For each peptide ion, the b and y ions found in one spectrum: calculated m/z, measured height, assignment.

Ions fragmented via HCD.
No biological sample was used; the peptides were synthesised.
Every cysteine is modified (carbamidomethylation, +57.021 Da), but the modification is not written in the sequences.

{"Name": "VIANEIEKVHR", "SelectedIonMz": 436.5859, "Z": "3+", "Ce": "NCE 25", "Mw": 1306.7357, "peak_list": [[175.119, 2, "y1"], [213.160, 7, "b2"], [312.178, 2, "y2"], [411.246, 2, "y3"], [455.759, 2, "y7^2+"], [512.780, 6, "y8^2+"], [539.341, 2, "y4"], [548.299, 100, "y9^2+"], [604.841, 25, "y10^2+"], [668.384, 4, "y5"], [781.468, 2, "y6"]]}

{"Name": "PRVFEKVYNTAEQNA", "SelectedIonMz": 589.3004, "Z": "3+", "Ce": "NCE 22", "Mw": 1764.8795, "peak_list": [[204.098, 29, "y2"], [254.161, 1, "b2"], [315.174, 2, "b5^2+"], [332.156, 5, "y3"], [379.221, 2, "b6^2+"], [428.756, 3, "b7^2+"], [500.298, 1, "b4"], [510.287, 10, "b8^2+"], [567.309, 9, "b9^2+"], [617.833, 20, "b10^2+"], [629.341, 3, "b5"], [653.351, 71, "b11^2+"], [717.872, 100, "b12^2+"], [781.902, 92, "b13^2+"], [838.923, 17, "b14^2+"], [856.504, 1, "b7"]]}

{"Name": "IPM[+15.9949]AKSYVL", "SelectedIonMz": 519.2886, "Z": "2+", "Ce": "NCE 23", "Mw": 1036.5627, "peak_list": [[132.102, 8, "y1"], [211.144, 3, "b2"], [231.170, 3, "y2"], [429.217, 1, "b4"], [462.747, 100, "y8^2+"], [609.361, 1, "y5"], [680.398, 2, "y6"], [807.407, 3, "b7"], [827.433, 6, "y7"], [906.475, 7, "b8"], [924.486, 5, "y8"]]}

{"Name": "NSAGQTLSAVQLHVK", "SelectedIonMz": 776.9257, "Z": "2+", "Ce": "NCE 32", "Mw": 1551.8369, "peak_list": [[147.113, 8, "y1"], [202.082, 59, "b2"], [246.181, 13, "y2"], [273.119, 33, "b3"], [330.141, 18, "b4"], [383.240, 44, "y3"], [458.199, 6, "b5"], [496.324, 17, "y4"], [559.247, 9, "b6"], [624.383, 23, "y5"], [676.388, 6, "y13^2+"], [723.451, 22, "y6"], [794.488, 30, "y7"], [881.520, 100, "y8"], [994.604, 52, "y9"], [1095.652, 77, "y10"], [1223.711, 9, "y11"], [1280.732, 36, "y12"], [1351.769, 10, "y13"]]}

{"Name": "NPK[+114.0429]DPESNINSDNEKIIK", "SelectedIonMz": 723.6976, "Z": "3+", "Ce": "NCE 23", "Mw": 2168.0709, "peak_list": [[147.113, 18, "y1"], [212.103, 8, "b2"], [260.197, 8, "y2"], [372.734, 8, "y6^2+"], [454.241, 28, "b3"], [473.764, 5, "y8^2+"], [498.723, 15, "b8^2+"], [530.785, 18, "y9^2+"], [555.265, 18, "b9^2+"], [569.268, 35, "b4"], [587.327, 12, "y10^2+"], [612.286, 8, "b10^2+"], [644.349, 8, "y11^2+"], [687.865, 18, "y12^2+"], [744.461, 8, "y6"], [795.363, 8, "b6"], [800.912, 100, "y14^2+"], [858.426, 90, "y15^2+"], [882.395, 8, "b7"], [898.906, 5, "b15^2+"], [946.520, 28, "y8"], [955.448, 25, "b16^2+"], [979.495, 40, "y16^2+"], [996.438, 23, "b8"], [1011.990, 28, "b17^2+"], [1028.021, 5, "y17^2+"], [1060.563, 58, "y9"]]}

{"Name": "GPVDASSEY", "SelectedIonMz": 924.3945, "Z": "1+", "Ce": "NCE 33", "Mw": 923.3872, "peak_list": [[155.081, 78, "b2"], [182.081, 7, "y1"], [254.150, 40, "b3"], [311.124, 9, "y2"], [369.177, 100, "b4"], [398.156, 7, "y3"], [440.214, 41, "b5"], [485.188, 3, "y4"], [527.246, 16, "b6"], [614.278, 7, "b7"], [743.321, 6, "b8"], [867.373, 2, "y8"]]}

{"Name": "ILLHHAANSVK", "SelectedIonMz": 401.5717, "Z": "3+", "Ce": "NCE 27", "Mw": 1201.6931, "peak_list": [[147.113, 15, "y1"], [227.175, 16, "b2"], [246.181, 3, "y2"], [307.692, 1, "b5^2+"], [333.213, 2, "y3"], [363.698, 23, "y7^2+"], [432.228, 89, "y8^2+"], [435.751, 3, "b8^2+"], [447.256, 4, "y4"], [479.267, 3, "b9^2+"], [488.770, 77, "y9^2+"], [518.293, 12, "y5"], [545.312, 100, "y10^2+"], [589.330, 29, "y6"], [614.377, 1, "b5"], [726.389, 68, "y7"], [863.448, 7, "y8"]]}

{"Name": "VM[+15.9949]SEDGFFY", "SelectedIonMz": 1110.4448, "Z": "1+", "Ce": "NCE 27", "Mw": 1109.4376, "peak_list": [[247.111, 100, "b2"], [329.150, 35, "y2"], [334.143, 35, "b3"], [463.186, 38, "b4"], [476.218, 5, "y3"], [578.213, 79, "b5"], [635.234, 43, "b6"], [648.266, 5, "y5"], [777.309, 6, "y6"], [782.303, 98, "b7"], [864.341, 23, "y7"], [929.371, 43, "b8"], [1011.376, 5, "y8"]]}

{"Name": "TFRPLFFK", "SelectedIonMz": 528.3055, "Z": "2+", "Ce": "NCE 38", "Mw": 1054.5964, "peak_list": [[147.113, 100, "y1"], [249.123, 10, "b2"], [294.181, 57, "y2"], [308.184, 4, "b5^2+"], [405.224, 56, "b3"], [441.250, 7, "y3"], [502.277, 3, "b4"], [615.361, 79, "b5"], [651.386, 8, "y5"], [762.430, 84, "b6"], [807.488, 9, "y6"], [909.498, 12, "b7"], [954.556, 6, "y7"]]}

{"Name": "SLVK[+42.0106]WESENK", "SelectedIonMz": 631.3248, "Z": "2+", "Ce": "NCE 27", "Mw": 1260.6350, "peak_list": [[147.113, 5, "y1"], [201.123, 68, "b2"], [261.156, 13, "y2"], [300.192, 18, "b3"], [390.198, 4, "y3"], [470.297, 24, "b4"], [477.230, 27, "y4"], [481.733, 22, "y7^2+"], [531.267, 65, "y8^2+"], [587.809, 5, "y9^2+"], [606.273, 29, "y5"], [656.377, 9, "b5"], [785.419, 6, "b6"], [792.352, 100, "y6"], [962.458, 95, "y7"], [1061.526, 57, "y8"]]}